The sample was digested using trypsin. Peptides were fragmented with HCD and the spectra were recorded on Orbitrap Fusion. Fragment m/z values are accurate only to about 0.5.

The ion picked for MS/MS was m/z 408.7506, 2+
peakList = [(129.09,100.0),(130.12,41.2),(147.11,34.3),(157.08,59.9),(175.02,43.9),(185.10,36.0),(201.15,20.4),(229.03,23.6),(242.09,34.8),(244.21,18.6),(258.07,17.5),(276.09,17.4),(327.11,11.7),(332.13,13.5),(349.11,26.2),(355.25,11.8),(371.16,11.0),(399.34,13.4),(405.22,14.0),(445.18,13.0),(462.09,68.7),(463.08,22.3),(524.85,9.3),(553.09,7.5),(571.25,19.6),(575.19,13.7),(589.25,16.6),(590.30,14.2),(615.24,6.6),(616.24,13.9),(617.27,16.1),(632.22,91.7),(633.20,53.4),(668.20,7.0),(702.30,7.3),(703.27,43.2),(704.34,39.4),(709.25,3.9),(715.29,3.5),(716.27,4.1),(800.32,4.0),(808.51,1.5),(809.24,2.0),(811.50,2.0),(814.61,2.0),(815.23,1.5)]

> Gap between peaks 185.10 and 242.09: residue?
The step is 56.99; glycine (G) has residue mass 57.02 and matches it.

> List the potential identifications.
LAGIISSR 0.99

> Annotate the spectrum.
157.08 [a2] | 175.02 [y1] | 185.10 [b2] | 242.09 [b3] | 327.11 [a4] | 332.13 [y3-NH3] | 349.11 [y3] | 355.25 [b4] | 445.18 [y4-NH3] | 462.09 [y4] | 463.08 [y4 M+1] | 575.19 [y5] | 615.24 [y6-NH3] | 632.22 [y6] | 703.27 [y7]

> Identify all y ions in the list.
y1, y3, y4, y5, y6 and y7.

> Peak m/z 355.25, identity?
m/z 355.25 corresponds to b4, i.e. the first 4 residues (LAGI), charge 1+.

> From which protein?
Inosine-5'-monophosphate dehydrogenase (impdh2.L, A0A8J0UZ33), residues 154 to 161; number of other genes with the same peptide: 1.